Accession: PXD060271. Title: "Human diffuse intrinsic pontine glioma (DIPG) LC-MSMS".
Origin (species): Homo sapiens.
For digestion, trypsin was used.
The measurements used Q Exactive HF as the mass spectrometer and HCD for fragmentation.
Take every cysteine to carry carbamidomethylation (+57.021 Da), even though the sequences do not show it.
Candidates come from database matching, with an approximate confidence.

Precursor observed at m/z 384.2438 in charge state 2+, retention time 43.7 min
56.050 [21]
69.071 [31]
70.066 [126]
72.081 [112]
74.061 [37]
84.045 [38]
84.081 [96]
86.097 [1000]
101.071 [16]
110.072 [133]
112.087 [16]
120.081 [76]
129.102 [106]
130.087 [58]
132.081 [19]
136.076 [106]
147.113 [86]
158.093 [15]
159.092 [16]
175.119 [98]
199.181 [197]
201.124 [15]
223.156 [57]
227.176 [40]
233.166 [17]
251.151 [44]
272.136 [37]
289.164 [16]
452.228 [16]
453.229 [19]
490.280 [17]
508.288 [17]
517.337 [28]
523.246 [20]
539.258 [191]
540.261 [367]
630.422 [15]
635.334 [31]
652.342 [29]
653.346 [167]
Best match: HIGVTIK
Reliability: 30%
Not ruled out: HLVSALK (confidence 30%); other (confidence 40%)
The fragments do not clearly separate these candidates.
Precursor neutral mass: 766.473 Da
Fragment assignments, assuming the first: 72.081 = V immonium; 74.061 = T immonium; 84.081 = K-NH3 immonium; 86.097 = L/I immonium; 110.072 = H immonium; 129.102 = y1-H2O; 130.087 = y1-NH3; 147.113 = y1; 201.124 = VT internal; 223.156 = a2; 251.151 = b2; 490.280 = b5-H2O; 508.288 = b5; 517.337 = y5; 630.422 = y6